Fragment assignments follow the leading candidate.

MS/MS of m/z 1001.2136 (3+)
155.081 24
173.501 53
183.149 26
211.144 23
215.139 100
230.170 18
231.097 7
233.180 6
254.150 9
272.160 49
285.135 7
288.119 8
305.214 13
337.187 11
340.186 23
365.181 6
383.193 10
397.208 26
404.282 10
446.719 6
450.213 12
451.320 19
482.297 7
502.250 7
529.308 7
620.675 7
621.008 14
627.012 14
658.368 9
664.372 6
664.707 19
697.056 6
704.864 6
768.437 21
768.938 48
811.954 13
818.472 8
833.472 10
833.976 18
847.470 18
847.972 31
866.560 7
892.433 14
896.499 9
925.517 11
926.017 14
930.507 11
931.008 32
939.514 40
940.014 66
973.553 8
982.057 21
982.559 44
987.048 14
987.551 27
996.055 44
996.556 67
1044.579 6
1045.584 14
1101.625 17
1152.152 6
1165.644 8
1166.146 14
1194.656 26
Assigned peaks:
215.139 y2
254.150 y3-H2O
272.160 y3
288.119 int TAD
305.214 cleaved tag
340.186 int PLE
383.193 y4-H2O
397.208 int PLEG
502.250 y5
768.437 b8++
811.954 b9++
847.470 b10++
847.972 b10++ iso1
866.560 b2
930.507 b12-H2O++
931.008 b12-NH3++
939.514 b12++
940.014 b12++ iso1
987.048 b13-H2O++
987.551 b13-NH3++
996.055 b13++
996.556 b13++ iso1
1044.579 b14++
1165.644 b16++
1166.146 b16++ iso1
Best candidate: [+304.2071]-K[+304.2071]EERPTADSAPSLPLEGITEGPV
ID confidence: firm
Close rivals: none found
Modifications: a TMTpro tag on the N-terminus and a TMTpro tag on K1
Formula: C119[13C]14H219N29[15N]4O44
Precursor mass error: -2.5 ppm
Bond coverage: 11 of 22
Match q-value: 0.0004
Source protein: Similar to HTPAP protein (Predicted), isoform CRA_a (RGD1306289_predicted, A6IA21)
Residues: 163-185
Organism: Rattus norvegicus

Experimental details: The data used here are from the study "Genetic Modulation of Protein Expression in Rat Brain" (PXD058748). The sample was prepared from Rattus norvegicus. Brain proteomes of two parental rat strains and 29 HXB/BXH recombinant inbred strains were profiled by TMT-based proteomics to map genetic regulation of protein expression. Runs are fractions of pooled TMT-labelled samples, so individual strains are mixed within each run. Recorded for this sample: material: whole brain. Digestion: trypsin. Instrument: Orbitrap Fusion; fragmentation: HCD.